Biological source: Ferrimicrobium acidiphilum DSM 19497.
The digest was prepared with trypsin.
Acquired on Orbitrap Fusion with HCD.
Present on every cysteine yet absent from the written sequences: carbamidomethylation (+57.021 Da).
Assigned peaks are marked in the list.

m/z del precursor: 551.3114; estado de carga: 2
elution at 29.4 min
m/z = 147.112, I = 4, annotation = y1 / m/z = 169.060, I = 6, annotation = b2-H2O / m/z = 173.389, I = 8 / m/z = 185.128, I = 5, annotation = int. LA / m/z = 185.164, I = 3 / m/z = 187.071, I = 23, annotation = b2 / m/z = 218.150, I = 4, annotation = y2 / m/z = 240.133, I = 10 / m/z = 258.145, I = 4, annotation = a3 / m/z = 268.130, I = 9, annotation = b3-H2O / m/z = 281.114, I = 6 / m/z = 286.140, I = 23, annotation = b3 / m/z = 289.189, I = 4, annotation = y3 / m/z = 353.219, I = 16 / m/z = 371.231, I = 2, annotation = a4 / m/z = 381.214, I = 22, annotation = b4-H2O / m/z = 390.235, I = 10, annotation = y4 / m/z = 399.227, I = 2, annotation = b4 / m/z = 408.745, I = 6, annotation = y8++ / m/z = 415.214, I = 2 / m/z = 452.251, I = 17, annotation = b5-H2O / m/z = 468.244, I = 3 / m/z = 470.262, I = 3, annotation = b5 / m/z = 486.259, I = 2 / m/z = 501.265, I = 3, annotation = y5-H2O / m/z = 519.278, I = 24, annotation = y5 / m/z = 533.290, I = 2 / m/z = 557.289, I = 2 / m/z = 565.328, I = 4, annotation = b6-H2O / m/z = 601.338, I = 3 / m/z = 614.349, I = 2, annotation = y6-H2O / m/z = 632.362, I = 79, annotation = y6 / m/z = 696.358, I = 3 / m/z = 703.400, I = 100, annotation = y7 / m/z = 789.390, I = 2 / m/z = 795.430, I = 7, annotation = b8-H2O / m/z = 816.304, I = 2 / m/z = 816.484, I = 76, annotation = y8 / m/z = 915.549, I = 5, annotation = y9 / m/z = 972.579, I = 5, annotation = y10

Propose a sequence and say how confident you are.
EGVLALETAAK
How sure: 0.99

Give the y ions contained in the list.
y1, y2, y3, y4, y5, y6, y7, y8, y9 and y10.

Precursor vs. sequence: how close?
By calculation the m/z is 551.3111, which means an error of +0.5 ppm.

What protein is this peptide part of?
Chemotaxis protein PomA (pomA, A0A0D8FWF5), residues 91 to 101.

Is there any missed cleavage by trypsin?
None present.